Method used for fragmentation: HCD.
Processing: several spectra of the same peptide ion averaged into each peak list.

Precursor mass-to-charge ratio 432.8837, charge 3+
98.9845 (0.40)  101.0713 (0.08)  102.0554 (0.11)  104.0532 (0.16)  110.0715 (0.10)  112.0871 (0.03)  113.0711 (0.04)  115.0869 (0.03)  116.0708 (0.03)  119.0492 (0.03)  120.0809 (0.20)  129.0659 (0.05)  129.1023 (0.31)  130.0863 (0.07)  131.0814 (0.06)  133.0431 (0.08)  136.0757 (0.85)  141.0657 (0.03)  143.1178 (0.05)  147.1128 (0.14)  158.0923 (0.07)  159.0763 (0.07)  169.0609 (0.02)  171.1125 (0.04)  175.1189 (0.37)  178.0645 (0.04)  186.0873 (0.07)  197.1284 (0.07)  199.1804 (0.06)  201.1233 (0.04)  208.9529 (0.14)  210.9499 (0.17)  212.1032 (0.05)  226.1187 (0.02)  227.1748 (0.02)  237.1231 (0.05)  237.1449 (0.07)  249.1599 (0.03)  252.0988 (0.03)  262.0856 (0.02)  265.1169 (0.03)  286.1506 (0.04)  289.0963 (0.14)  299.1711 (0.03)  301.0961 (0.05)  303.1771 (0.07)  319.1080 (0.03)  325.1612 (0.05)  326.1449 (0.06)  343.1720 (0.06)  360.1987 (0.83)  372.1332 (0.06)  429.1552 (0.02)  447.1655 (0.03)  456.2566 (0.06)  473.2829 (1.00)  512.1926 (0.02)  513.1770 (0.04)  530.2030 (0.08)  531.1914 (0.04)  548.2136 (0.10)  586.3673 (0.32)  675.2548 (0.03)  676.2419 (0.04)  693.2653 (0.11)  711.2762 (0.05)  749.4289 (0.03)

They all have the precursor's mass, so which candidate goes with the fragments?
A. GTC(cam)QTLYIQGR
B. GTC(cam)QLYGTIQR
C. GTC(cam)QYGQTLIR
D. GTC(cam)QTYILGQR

The answer is GTC(cam)QTYILGQR, option D. Matching the b and y ions to the spectrum gives 9 for A, 5 for B, 4 for C and 12 for D.

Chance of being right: 99%
Peak labels:
175.12: y1
303.18: y2
360.20: y3
473.28: y4
237.14: y4^2
586.37: y5
749.43: y6
159.08: b2
319.11: b3
447.17: b4
548.21: b5
711.28: b6
158.09: y1-NH3
286.15: y2-NH3
343.17: y3-NH3
456.26: y4-NH3
141.07: b2-H2O
301.10: b3-H2O
429.16: b4-H2O
530.20: b5-H2O
531.19: b5-NH3
693.27: b6-H2O
131.08: a2
143.12: internal-LG-CO
171.11: internal-LG
186.09: internal-GQ
199.18: internal-IL-CO
227.17: internal-IL
237.12: internal-TY-CO
262.09: internal-TC(cam)
265.12: internal-TY
289.10: internal-C(cam)Q
299.17: internal-LGQ
101.07: immonium Q
112.09: immonium R-NH3
133.04: immonium C(cam)
136.08: immonium Y